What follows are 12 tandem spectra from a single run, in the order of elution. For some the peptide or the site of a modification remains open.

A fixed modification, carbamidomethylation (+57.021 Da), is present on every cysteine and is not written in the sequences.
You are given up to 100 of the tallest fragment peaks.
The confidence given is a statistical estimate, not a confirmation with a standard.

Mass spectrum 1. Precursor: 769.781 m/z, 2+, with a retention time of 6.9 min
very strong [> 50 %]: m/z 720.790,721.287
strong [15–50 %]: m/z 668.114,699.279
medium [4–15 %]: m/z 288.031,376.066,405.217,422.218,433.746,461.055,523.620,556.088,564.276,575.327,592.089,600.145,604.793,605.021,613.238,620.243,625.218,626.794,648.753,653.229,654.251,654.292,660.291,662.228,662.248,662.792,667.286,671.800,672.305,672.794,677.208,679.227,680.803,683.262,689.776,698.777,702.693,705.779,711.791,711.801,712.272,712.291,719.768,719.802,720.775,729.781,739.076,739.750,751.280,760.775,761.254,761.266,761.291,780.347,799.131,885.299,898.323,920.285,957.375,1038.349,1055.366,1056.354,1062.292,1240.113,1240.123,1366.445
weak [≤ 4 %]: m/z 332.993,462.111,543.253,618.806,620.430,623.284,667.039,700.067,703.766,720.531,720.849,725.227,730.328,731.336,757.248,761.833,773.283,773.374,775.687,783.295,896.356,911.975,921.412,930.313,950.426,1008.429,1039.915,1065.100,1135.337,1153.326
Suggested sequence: SQGCS(+79.97)RETS(+79.97)PNR
Reliability: more likely than not
Other candidates: S(+79.97)QGCSRETS(+79.97)PNR (less likely); SQGCS(+79.97)RET(+79.97)SPNR (less likely)
Identified fragments for the first candidate:
* 600.15 = b5
* 613.24 = y10-H3PO4++
* 653.23 = y10-H2O++
* 654.25 = y5
* 662.23 = y10++
* 720.79 = precursor-H3PO4++
* 721.29 = precursor-H3PO4++ 13C
* 760.78 = precursor-H2O++
* 761.27 = precursor-NH3++
* 783.30 = y6
* 885.30 = b7
* 1008.43 = y8-H3PO4
* 1055.37 = b9-H3PO4
* 1135.34 = b9-H2O
* 1153.33 = b9

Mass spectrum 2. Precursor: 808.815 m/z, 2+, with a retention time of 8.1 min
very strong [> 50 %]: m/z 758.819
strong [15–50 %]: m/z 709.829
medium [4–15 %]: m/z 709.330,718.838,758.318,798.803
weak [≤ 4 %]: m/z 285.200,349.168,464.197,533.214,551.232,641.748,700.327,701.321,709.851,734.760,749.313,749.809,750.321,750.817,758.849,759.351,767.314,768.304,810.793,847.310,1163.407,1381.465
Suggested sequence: CSM(+15.99)CKY(+79.97)ASVEASK
Reliability: less likely
Other candidates: CSM(+15.99)CKYASVEAS(+79.97)K (less likely); CSM(+15.99)CKYAS(+79.97)VEASK (less likely); CS(+79.97)M(+15.99)CKYASVEASK (less likely)
Identified fragments for the first candidate: nothing assigned

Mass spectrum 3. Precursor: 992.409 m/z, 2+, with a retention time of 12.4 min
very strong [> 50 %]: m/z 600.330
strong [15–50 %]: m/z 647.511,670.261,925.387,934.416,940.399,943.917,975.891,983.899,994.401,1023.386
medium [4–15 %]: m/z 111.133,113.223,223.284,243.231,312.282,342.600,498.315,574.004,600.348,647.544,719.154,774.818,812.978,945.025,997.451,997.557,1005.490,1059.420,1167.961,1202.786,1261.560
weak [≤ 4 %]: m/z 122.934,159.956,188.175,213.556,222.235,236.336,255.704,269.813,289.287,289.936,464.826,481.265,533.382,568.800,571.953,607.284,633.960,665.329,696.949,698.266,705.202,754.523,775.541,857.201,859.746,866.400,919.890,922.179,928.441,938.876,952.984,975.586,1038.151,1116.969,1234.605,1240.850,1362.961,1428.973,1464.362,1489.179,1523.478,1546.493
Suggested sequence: THCVGDSQSSASS(+79.97)PPATSK
Reliability: about even
Other candidates: THCVGDSQSSAS(+79.97)SPPATSK (less likely)
Identified fragments for the first candidate:
* 600.33 = y6
* 670.26 = b6
* 925.39 = y9
* 983.90 = precursor-NH3++
* 1059.42 = b10

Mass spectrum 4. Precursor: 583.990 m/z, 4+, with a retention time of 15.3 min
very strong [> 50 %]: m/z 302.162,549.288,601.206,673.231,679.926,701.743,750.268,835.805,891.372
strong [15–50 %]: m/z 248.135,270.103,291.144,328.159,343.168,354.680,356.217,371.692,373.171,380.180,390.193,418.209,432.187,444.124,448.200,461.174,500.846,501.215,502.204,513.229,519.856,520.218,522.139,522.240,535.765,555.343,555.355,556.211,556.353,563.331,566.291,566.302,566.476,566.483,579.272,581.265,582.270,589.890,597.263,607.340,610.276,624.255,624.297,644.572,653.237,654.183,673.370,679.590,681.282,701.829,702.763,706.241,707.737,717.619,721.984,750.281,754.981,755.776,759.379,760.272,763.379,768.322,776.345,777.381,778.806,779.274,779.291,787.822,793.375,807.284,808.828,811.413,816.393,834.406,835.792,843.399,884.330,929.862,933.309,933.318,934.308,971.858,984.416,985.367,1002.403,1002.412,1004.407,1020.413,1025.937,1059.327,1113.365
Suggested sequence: APKPDGPGGGPGGSHMGGNY(+79.97)GDDR
Reliability: highly likely
Other candidates: nothing close
PTMs: phosphorylation on Y20
Identified fragments:
* 566.29 = b6
* 589.89 = y18+++
* 601.21 = y10++
* 673.23 = y12++
* 679.59 = y21+++
* 679.93 = y21+++ 13C
* 701.74 = y13++
* 750.27 = y14++
* 759.38 = b9-H2O
* 777.38 = b9
* 807.28 = y16++
* 816.39 = b10-H2O
* 834.41 = b10
* 835.81 = y17++
* 884.33 = y18++
* 933.31 = y8
* 934.31 = y8 13C

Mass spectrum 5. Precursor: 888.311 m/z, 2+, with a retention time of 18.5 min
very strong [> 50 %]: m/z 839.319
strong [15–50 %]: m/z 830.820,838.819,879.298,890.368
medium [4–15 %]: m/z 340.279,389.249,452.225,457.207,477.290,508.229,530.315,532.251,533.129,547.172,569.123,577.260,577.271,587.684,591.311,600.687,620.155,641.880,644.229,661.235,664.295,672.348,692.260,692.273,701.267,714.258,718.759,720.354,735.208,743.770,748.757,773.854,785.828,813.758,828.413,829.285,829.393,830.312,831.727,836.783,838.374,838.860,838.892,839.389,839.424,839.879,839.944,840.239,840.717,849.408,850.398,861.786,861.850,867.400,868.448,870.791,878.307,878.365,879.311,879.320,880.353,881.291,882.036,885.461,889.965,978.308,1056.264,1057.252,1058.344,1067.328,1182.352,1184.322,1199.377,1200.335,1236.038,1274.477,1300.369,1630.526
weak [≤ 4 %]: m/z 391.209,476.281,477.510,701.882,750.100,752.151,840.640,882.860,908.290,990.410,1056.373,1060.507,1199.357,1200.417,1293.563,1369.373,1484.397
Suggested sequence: T(+79.97)M(+15.99)FAQVES(+79.97)DDEEAK
Reliability: about even
Other candidates: nothing close
Identified fragments:
* 547.17 = b4
* 839.32 = precursor-H3PO4++
* 879.31 = precursor-H2O++
* 1300.37 = b10

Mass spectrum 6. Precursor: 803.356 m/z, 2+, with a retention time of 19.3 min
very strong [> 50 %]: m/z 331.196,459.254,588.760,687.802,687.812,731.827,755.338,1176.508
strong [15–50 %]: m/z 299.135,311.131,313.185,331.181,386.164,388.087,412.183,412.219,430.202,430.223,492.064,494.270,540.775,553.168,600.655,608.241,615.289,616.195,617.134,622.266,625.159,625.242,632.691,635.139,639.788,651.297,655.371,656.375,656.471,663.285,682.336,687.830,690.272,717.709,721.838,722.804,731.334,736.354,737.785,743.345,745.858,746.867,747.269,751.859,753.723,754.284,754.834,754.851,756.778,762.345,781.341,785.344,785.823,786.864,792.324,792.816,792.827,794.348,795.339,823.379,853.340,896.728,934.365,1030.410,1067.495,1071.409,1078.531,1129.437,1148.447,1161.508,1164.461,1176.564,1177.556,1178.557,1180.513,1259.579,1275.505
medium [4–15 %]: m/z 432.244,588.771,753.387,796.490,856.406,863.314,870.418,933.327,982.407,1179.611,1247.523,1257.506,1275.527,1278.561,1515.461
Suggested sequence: GSSPTPPCS(+79.97)PVQPSK
Reliability: almost certain
Other candidates: nothing close
PTMs: phosphorylation on S9
Identified fragments:
* 311.13 = b4-H2O
* 313.19 = y3-H2O
* 331.20 = y3
* 412.18 = b5-H2O
* 412.22 = int(VQPS)
* 459.25 = y4
* 588.76 = y10++
* 655.37 = y6
* 682.34 = y13-H3PO4++
* 687.81 = y12++
* 722.80 = y13-NH3++
* 731.33 = y13++
* 794.35 = precursor-H2O++
* 853.34 = b9-H3PO4
* 933.33 = b9-H2O
* 982.41 = y8
* 1078.53 = y10-H3PO4
* 1129.44 = b11-H2O
* 1176.51 = y10
* 1257.51 = b12-H2O
* 1275.51 = b12

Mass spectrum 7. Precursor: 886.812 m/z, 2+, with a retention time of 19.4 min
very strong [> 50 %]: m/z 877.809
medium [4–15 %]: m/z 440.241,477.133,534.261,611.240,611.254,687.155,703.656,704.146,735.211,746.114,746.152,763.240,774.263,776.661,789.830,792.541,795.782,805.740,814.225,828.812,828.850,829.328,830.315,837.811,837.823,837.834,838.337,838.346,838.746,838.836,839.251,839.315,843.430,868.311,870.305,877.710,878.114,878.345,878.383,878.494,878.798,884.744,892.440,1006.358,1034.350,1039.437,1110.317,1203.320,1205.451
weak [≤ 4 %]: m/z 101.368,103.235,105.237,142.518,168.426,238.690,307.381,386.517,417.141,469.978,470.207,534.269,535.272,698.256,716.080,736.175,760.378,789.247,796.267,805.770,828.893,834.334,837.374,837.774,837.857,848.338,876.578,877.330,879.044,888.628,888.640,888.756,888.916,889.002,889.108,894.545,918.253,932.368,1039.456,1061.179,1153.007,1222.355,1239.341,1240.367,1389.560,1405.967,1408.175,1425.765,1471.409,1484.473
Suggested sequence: ERS(+79.97)DSGGS(+79.97)SSEPFDR
Reliability: about even
Other candidates: ERS(+79.97)DS(+79.97)GGSSSEPFDR (less likely); ERS(+79.97)DSGGSSS(+79.97)EPFDR (less likely)
Identified fragments for the first candidate:
* 534.27 = y4
* 837.37 = y7
* 837.82 = precursor-H3PO4++
* 877.81 = precursor-H2O++
* 1110.32 = b10
* 1205.45 = y11

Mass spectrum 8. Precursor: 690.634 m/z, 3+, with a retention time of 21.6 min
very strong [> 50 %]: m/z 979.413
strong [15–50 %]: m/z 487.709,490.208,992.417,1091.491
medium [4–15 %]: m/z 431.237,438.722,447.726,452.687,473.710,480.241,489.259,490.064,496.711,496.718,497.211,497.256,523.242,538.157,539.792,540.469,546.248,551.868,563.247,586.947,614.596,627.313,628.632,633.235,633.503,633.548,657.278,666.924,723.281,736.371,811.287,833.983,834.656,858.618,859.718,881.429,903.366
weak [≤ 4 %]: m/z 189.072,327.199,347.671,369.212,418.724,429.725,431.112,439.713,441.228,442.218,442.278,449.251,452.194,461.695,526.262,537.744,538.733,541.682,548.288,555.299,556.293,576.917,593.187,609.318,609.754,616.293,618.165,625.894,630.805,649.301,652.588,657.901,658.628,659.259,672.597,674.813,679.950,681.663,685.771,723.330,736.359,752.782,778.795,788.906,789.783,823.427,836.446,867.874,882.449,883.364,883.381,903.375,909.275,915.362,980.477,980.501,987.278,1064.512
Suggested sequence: RSSQPS(+79.97)PTAVPASDS(+79.97)PPTK
Reliability: about even
Other candidates: RSSQPS(+79.97)PTAVPAS(+79.97)DSPPTK (less likely)
Identified fragments for the first candidate:
* 327.20 = y3-H2O
* 369.21 = int(PTAV)
* 441.23 = b4-H2O
* 447.73 = b9-H3PO4++
* 452.19 = b8-H2O++
* 452.69 = b8-NH3++
* 487.71 = b9-H2O++
* 490.21 = y9++
* 496.71 = b9++
* 497.21 = b9++ 13C
* 497.26 = b10-H3PO4++
* 538.16 = int(PASDS(+79.97))
* 546.25 = b10++
* 556.29 = b5
* 723.28 = b6
* 881.43 = y9-H3PO4
* 903.37 = b17-NH3++
* 903.38 = b8-H2O
* 979.41 = y9
* 980.50 = y10-H3PO4
* 992.42 = b9
* 1091.49 = b10

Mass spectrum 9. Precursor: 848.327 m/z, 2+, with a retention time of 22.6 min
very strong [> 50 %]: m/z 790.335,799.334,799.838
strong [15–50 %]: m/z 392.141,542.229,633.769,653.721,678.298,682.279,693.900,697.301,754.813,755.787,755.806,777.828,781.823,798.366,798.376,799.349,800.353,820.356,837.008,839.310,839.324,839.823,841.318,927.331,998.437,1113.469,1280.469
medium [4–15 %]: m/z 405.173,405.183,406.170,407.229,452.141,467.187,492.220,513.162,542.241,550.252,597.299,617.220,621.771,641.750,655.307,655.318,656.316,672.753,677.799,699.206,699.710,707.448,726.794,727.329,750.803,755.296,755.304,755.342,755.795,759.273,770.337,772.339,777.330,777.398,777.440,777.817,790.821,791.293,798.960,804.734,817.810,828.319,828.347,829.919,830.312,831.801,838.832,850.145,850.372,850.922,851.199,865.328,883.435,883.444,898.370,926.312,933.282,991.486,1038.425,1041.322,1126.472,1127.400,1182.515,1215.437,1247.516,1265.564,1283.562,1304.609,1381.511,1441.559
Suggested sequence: ADGATS(+79.97)DDLDLHDDR
Reliability: almost certain
Other candidates: nothing close
PTMs: phosphorylation on S6
Identified fragments:
* 405.17 = y3
* 542.23 = y4
* 655.32 = y5
* 677.80 = y12-H3PO4++
* 726.79 = y12++
* 755.30 = y13++
* 770.34 = y6
* 799.33 = precursor-H3PO4++
* 799.84 = precursor-H3PO4++ 13C
* 828.35 = b9-H3PO4
* 839.32 = precursor-H2O++
* 839.82 = precursor-NH3++
* 883.44 = y7
* 926.31 = b9
* 998.44 = y8
* 1041.32 = b10
* 1113.47 = y9
* 1182.52 = y10-H3PO4
* 1280.47 = y10
* 1283.56 = y11-H3PO4
* 1381.51 = y11

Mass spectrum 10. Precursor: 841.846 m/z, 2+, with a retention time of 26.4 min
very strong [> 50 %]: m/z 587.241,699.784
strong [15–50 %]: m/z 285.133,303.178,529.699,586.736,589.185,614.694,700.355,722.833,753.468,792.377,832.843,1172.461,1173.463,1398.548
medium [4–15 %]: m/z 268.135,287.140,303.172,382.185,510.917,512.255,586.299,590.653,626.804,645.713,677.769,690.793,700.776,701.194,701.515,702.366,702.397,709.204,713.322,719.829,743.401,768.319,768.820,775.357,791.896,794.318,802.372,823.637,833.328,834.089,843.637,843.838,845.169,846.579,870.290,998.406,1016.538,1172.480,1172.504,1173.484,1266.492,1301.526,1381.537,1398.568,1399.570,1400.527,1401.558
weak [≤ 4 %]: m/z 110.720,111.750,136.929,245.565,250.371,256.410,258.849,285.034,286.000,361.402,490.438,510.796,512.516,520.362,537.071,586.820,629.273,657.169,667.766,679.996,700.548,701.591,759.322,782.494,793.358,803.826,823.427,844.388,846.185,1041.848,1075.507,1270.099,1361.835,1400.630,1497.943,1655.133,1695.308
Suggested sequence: FHPEPY(+79.97)GLEDDQR
Reliability: almost certain
Other candidates: nothing close
PTMs: phosphorylation on Y6
Identified fragments:
* 285.13 = b2
* 303.18 = y2
* 382.19 = b3
* 529.70 = y8-NH3++
* 586.74 = y9++
* 699.78 = y11++
* 768.32 = y12++
* 768.82 = y12++ 13C
* 775.36 = y6
* 832.84 = precursor-H2O++
* 833.33 = precursor-NH3++
* 1172.46 = y9
* 1301.53 = y10
* 1381.54 = y11-NH3
* 1398.55 = y11

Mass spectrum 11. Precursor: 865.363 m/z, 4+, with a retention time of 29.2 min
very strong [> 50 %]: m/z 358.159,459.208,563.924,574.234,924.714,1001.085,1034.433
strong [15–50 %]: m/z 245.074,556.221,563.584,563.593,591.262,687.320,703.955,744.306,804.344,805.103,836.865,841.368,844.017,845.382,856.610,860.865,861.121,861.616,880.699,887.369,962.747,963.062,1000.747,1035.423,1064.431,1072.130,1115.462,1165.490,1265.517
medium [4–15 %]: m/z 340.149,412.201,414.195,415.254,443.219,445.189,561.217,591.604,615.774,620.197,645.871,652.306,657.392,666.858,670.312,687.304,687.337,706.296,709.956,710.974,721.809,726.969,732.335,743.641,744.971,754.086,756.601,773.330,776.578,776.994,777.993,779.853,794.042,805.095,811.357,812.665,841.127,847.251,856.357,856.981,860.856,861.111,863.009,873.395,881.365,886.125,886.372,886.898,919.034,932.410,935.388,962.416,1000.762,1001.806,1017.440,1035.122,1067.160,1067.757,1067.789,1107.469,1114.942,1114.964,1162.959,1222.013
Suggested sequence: DELTDLDQSNVTEET(+79.97)PEGEEHHPVADTENK
Reliability: about even
Other candidates: DELTDLDQSNVTEETPEGEEHHPVADT(+79.97)ENK (less likely)
Identified fragments for the first candidate:
* 245.07 = b2
* 340.15 = b3-H2O
* 358.16 = b3
* 459.21 = b4
* 556.22 = b5-H2O
* 563.58 = y15+++
* 574.23 = b5
* 687.32 = b6
* 709.96 = y18+++
* 743.64 = y19+++
* 804.34 = y28++++
* 860.87 = precursor-H2O++++
* 861.11 = precursor-NH3++++
* 861.12 = precursor-H2O++++ 13C
* 886.37 = y23+++
* 924.71 = y24+++
* 935.39 = y16++
* 962.42 = y25+++
* 1000.75 = y26+++
* 1001.09 = y26+++ 13C
* 1017.44 = b9
* 1034.43 = y27+++
* 1064.43 = y18++
* 1072.13 = y28+++
* 1114.94 = y19++

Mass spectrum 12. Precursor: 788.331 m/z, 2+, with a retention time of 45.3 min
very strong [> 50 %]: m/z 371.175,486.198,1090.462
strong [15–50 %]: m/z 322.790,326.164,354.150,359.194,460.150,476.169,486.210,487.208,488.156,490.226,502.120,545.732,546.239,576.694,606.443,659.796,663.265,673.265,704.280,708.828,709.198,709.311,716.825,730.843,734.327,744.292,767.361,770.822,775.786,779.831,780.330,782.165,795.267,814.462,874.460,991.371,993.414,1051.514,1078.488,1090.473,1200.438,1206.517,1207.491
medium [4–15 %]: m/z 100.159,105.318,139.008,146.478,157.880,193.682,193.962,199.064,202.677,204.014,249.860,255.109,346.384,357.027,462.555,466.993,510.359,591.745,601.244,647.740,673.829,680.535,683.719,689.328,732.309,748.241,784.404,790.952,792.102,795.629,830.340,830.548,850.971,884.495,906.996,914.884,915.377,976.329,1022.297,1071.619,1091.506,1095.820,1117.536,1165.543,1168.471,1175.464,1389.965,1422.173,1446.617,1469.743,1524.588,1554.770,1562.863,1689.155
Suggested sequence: CPLDPY(+79.97)FIMPDK
Reliability: almost certain
Other candidates: nothing close
PTMs: phosphorylation on Y6
Identified fragments:
* 359.19 = y3
* 371.18 = b3
* 486.20 = b4
* 488.16 = int(PY(+79.97)F)
* 490.23 = y4
* 545.73 = y8++
* 601.24 = int(PY(+79.97)FI)
* 659.80 = y10++
* 779.83 = precursor-NH3++
* 780.33 = precursor-NH3++ 13C
* 993.41 = y7
* 1090.47 = y8

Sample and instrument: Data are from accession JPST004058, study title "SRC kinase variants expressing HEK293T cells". Derived from Homo sapiens. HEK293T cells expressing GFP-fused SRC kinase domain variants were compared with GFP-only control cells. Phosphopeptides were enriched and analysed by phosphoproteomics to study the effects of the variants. Sample details: strain: HEK293T; material: cell lysate; extract: TiO2 phosphopeptide enrichment. The digest was prepared with trypsin.